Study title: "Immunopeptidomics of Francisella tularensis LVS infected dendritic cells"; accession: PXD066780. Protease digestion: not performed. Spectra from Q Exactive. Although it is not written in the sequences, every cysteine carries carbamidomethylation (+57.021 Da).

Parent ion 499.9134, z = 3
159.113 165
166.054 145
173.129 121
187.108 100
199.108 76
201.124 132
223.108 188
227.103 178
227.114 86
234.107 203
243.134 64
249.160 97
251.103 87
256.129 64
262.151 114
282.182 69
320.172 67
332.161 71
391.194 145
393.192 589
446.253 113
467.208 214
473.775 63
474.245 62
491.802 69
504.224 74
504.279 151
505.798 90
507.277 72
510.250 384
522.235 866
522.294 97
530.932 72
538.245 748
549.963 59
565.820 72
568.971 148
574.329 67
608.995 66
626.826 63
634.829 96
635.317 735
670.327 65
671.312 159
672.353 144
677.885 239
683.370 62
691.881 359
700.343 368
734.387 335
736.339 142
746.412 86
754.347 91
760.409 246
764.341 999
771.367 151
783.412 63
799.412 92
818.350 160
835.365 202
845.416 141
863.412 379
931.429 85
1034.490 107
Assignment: RYM(ox)APEVLESRM
Estimated confidence: 0.99
Mods: oxidation on M3 | Elemental formula: C63H104N18O20S2 | Mass error: +4.5 ppm | Explained intensity: 57% | Bonds covered: 8 of 11 | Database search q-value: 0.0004 | Protein match: TGF-beta receptor type-2 (Tgfbr2, Q62312) | Residues: 423-434 | Taxon: Mus musculus | Neutral mass: 1496.718 Da | Stretches of unproven order: P5-E6, S10-M12
Peak identities:
mz,ion
393.192,y3 +SRM
522.235,y4 +E
635.317,y5 +L
734.387,y6 +V
671.312,y11^2+
320.172,b2 +RY
467.208,b3 +M(ox)
234.107,b3^2+
538.245,b4 +A
764.341,b6 +PE
863.412,b7 +V
504.224,y4-18
845.416,y7-18
474.245,b4-64
700.343,b6-64
799.412,b7-64
510.250,a4
199.108,int. PE-28
227.103,int. PE
243.134,int. LE